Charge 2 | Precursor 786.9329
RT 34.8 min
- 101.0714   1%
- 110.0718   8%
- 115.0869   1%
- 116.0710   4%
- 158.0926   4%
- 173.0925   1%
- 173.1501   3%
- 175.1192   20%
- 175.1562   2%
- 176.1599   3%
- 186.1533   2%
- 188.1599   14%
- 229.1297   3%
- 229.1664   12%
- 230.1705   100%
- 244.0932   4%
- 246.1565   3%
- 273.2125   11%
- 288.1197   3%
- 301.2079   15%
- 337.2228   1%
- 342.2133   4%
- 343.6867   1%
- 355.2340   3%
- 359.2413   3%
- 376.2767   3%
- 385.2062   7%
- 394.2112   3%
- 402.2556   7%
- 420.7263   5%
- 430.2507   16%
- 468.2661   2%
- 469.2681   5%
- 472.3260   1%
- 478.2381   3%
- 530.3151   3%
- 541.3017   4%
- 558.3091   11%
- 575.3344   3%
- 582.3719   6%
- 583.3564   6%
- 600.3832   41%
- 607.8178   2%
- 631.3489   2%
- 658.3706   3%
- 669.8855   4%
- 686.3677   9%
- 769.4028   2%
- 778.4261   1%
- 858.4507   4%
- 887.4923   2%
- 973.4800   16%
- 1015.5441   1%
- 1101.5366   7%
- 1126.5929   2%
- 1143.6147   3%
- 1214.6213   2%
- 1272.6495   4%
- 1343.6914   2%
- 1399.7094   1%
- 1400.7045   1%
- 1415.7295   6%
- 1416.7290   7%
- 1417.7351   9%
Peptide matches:
  (+229.16)-AEQQTADQLLAR [99%]
Modifications: a TMT 6/10/11-plex tag on the N-terminus
Precursor error: +2.7 ppm
Explained intensity: 70%
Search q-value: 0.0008
Taxon: Mus musculus
Peak assignments: 175.1192 is y1, 246.1565 is y2, 359.2413 is y3, 472.3260 is y4, 600.3832 is y5, 887.4923 is y8, 1143.6147 is y10, 1272.6495 is y11, 301.2079 is b1, 430.2507 is b2, 558.3091 is b3, 686.3677 is b4, 858.4507 is b6, 973.4800 is b7, 1101.5366 is b8, 1214.6213 is b9, 158.0926 is y1-NH3, 229.1297 is y2-NH3, 342.2133 is y3-NH3, 583.3564 is y5-NH3, 1126.5929 is y10-NH3, 769.4028 is b5-H2O, 273.2125 is a1, 402.2556 is a2, 530.3151 is a3, 658.3706 is a4, 173.0925 is internal TA, 244.0932 is internal DQ, 288.1197 is internal TAD, 355.2340 is internal QLL, 101.0714 is Q immonium, 230.1705 is tag ion

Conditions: The biological material was derived from Mus musculus. The digesting enzyme was trypsin. Mass spectrometer: Q Exactive. Fragmentation method: HCD.